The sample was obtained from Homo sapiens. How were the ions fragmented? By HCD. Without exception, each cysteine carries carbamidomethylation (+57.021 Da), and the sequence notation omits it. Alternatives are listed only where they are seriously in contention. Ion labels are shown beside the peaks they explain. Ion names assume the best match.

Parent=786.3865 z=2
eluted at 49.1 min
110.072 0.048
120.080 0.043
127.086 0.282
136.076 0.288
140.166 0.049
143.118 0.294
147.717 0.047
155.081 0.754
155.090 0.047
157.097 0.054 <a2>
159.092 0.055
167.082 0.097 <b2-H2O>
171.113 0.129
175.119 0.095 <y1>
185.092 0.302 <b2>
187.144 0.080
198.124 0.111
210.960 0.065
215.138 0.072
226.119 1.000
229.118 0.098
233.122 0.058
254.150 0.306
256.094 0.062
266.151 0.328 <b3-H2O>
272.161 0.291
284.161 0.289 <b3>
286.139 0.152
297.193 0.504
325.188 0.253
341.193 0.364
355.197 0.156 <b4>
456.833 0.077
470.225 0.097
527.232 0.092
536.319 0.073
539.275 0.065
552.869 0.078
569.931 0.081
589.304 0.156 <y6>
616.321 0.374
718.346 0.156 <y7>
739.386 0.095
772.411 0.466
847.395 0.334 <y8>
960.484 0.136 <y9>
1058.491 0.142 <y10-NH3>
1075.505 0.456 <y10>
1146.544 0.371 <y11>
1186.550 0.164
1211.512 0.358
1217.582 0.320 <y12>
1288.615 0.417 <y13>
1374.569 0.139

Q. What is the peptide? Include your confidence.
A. PSVAAADLEEGAGQTR [confident]